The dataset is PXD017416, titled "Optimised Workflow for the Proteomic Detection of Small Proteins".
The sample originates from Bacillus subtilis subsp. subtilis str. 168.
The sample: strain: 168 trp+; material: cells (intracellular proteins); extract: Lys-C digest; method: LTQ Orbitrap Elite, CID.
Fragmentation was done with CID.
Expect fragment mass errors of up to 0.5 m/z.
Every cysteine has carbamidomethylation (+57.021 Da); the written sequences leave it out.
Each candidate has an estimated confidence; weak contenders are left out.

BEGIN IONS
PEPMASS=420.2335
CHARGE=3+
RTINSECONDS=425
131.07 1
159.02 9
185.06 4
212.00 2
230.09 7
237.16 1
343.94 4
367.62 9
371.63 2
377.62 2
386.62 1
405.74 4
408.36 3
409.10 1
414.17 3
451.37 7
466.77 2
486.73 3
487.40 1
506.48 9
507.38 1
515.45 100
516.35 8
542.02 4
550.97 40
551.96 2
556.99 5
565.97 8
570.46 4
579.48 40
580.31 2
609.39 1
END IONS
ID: TGAPSRTDRVAK - very strong, 99%
Calculated monoisotopic mass: 1257.6789 Da
Precursor mass error: -0.2 ppm
Species: Bacillus subtilis
Stretches of unproven order: P4-S5, R6-A11
Ions assigned: {"y9++": 515.45, "y11++": 579.48, "y10++": 550.97, "y10+++": 367.62, "b2": 159.02, "y9-H2O++": 506.48, "b3": 230.09, "b11++": 556.99, "b5": 414.17, "b3-H2O": 212.00}